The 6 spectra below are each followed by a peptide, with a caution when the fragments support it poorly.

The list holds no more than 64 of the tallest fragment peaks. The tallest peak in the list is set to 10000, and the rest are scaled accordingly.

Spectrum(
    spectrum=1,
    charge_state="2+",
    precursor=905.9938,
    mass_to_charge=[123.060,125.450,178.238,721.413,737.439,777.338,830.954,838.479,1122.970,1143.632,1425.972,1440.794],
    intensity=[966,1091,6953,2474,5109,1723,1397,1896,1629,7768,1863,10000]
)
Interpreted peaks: 1440.794: y14 | 1143.632: y11 | 737.439: y7 | 838.479: y8
Top candidate: TPTAPLSPAHTPATPVPR [60%]

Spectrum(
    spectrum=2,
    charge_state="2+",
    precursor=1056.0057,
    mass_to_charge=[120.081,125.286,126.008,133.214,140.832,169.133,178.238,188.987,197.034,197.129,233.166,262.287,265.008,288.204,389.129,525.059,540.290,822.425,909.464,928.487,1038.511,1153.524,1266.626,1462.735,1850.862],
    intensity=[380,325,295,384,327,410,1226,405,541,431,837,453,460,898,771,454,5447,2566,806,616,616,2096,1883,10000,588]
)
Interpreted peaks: 1462.735: y14 | 540.290: y5 | 822.425: y8 | 1153.524: y11 | 1266.626: y12 | 233.166: a2 | 909.464: y9 | 389.129: internal DSDA | 1038.511: y10 | 1850.862: y18 | 197.129: internal PV | 169.133: internal PV-28 | 120.081: Imm-F
Top candidate: FLDSDAPVLDESPNAPPGNR [90%]
PTMs: none
Matched intensity: 81%
Residues whose order the peaks leave open: F1-L2, D3-A6, P7-V8, P13-A15, P16-R20

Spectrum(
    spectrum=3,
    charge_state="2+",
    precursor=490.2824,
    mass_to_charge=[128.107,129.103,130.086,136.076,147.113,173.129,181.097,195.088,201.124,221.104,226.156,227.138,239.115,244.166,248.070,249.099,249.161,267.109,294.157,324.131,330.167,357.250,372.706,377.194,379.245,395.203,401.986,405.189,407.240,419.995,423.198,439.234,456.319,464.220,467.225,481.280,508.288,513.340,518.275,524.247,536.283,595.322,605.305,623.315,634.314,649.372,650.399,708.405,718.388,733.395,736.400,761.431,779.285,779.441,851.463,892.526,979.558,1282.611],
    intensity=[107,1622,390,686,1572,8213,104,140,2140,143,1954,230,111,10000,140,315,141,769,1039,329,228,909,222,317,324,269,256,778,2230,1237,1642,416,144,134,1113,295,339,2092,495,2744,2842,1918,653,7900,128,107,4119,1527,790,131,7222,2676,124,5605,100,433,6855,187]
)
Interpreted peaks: 244.166: y2 | 173.129: a2 | 623.315: b6 | 736.400: b7 | 979.558: p | 779.441: y7 | 650.399: y6 | 524.247: b5 | 761.431: y7-18 | 407.240: internal HGVI | 201.124: b2 | 513.340: y5 | 226.156: y2-18 | 595.322: a6 | 423.198: internal EHGV | 129.103: y1-18 | 147.113: y1 | 708.405: a7 | 467.225: b4 | 294.157: internal HGV | 357.250: y3 | 718.388: b7-18 | 267.109: internal EH | 605.305: b6-18 | 892.526: y8 | 439.234: a4 | 130.086: y1-17 | 324.131: internal EHG | 249.099: internal EH-18 | 481.280: p-18^2 | 227.138: y2-17 | 330.167: b3 | 456.319: y4 | 195.088: internal HG | 239.115: internal EH-28
Top candidate: SIEHGVIPK [99%]
PTMs: none
Matched intensity: 90%
Residues whose order the peaks leave open: none

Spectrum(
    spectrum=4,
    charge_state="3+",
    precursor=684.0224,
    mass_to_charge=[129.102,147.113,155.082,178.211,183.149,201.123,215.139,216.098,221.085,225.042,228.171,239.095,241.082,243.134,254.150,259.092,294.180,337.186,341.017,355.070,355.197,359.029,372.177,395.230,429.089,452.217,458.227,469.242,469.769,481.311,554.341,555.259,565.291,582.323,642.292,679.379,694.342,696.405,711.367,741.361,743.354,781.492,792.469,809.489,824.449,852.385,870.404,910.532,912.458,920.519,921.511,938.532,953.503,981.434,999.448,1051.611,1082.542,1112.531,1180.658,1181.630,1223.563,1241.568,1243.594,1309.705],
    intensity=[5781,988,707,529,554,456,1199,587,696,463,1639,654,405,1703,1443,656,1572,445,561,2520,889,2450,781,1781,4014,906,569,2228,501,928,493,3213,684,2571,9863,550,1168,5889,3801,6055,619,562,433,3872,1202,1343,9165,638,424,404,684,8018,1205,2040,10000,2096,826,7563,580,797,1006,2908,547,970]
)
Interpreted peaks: 999.448: y8 | 642.292: y5 | 870.404: y7 | 938.532: b9 | 1112.531: y9 | 741.361: y6 | 696.405: b7 | 129.102: y1-18 | 809.489: b8 | 555.259: y4 | 1241.568: y10 | 582.323: b11-17^2 | 469.242: internal PGVTN | 1051.611: b10 | 981.434: y8-18 | 395.230: y3 | 243.134: internal IE | 228.171: b2 | 294.180: y2 | 254.150: internal VPG | 852.385: y7-18 | 215.139: internal IE-28 | 1223.563: y10-18 | 147.113: y1 | 1309.705: b12 | 481.311: b5 | 355.197: internal PGVT | 372.177: internal ELE | 155.082: internal PG | 921.511: b9-17 | 259.092: internal EE | 910.532: a9 | 216.098: internal TN | 1180.658: b11 | 458.227: internal TNIE | 781.492: a8 | 679.379: b7-17 | 469.769: b9^2 | 201.123: internal VT | 792.469: b8-17 | 241.082: internal EE-18 | 920.519: b9-18
Top candidate: KVPGVTNIELEEVSC[Carbamidomethyl]TFK [99%]
PTMs: carbamidomethylation on C15
Matched intensity: 80%
Residues whose order the peaks leave open: K1-V2, P3-V5, T6-N7

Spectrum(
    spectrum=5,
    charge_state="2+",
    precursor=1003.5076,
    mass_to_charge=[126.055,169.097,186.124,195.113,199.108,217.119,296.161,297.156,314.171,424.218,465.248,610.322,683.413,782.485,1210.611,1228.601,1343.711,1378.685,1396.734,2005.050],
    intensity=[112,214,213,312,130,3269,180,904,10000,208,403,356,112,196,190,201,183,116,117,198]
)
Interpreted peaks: 314.171: y3 | 217.119: y2 | 297.156: internal PAQ | 465.248: internal PAPAQ | 610.322: y6 | 195.113: internal PP | 169.097: internal PA | 424.218: y4-18 | 1228.601: b12 | 782.485: b8 | 1210.611: b12-18 | 296.161: y3-18 | 199.108: y2-18 | 1378.685: b14-18 | 683.413: b7
Top candidate: LLSLGQAVDDDTPAPAQPPT [90%]
PTMs: none
Matched intensity: 95%
Residues whose order the peaks leave open: L1-A7, D9-T12, P13-A14, P15-Q17, P19-T20

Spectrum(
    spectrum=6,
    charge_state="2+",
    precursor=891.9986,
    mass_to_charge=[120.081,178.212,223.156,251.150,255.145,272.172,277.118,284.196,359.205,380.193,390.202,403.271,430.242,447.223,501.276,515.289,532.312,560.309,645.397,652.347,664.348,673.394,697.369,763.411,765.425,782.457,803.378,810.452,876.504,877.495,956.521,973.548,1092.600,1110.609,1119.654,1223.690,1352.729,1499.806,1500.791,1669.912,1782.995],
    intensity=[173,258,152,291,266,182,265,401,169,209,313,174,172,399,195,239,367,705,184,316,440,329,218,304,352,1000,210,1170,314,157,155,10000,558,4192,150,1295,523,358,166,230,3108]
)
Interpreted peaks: 973.548: y9 | 1110.609: y10 | 1782.995: p | 1223.690: y11 | 810.452: b7 | 782.457: a7 | 560.309: b5 | 1092.600: y10-18 | 1352.729: y12 | 664.348: y6 | 284.196: b3 | 447.223: internal GLFE | 532.312: a5 | 1499.806: y13 | 673.394: b6 | 876.504: y8 | 390.202: internal LFE | 763.411: y7 | 251.150: internal LH | 255.145: y2-17 | 277.118: internal FE | 1669.912: y15 | 380.193: internal ELH | 501.276: y5 | 645.397: a6 | 272.172: y2 | 120.081: Imm-F | 430.242: y4 | 359.205: y3 | 956.521: y9-17 | 223.156: internal LH-28 | 1119.654: b10
Top candidate: LGLFELHPLVYAASPR [99%]
PTMs: none
Matched intensity: 93%
Residues whose order the peaks leave open: G2-L3, P15-R16

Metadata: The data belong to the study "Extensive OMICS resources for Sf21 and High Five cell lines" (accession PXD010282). Organisms in this study: Spodoptera frugiperda and Trichoplusia ni. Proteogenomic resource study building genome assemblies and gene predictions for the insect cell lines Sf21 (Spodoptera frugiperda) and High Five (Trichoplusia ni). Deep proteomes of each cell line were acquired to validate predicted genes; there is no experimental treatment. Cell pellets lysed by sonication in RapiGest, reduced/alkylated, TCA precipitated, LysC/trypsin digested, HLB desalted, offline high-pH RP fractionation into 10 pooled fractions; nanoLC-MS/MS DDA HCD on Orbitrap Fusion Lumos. The digestion used trypsin. The peak lists were processed by MaxQuant, which moves fragments of known charge to their 1+ m/z.